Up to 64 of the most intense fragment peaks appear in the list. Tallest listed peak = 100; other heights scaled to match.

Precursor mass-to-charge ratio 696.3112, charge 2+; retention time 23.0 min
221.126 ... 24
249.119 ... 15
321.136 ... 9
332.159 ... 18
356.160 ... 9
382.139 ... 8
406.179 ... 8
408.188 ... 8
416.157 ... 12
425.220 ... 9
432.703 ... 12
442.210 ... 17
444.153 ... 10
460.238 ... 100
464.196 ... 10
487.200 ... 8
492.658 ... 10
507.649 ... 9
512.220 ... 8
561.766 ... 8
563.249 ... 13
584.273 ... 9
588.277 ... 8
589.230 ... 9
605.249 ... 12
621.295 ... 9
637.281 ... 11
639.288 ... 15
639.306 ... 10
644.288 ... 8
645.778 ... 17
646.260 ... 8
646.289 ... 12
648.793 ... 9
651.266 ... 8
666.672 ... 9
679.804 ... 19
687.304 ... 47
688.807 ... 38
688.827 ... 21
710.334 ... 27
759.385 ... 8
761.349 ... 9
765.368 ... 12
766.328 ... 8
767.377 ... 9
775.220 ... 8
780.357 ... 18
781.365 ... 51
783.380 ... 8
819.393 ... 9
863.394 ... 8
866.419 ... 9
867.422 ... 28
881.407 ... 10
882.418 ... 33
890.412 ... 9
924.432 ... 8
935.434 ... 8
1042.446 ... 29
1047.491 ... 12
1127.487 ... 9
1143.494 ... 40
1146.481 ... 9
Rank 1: no confident match
Observed mass: 1390.608 Da

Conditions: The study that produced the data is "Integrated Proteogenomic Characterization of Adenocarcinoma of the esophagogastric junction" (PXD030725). Species of origin: Homo sapiens. The digestion used trypsin. The experiment used autoflex as its mass spectrometer.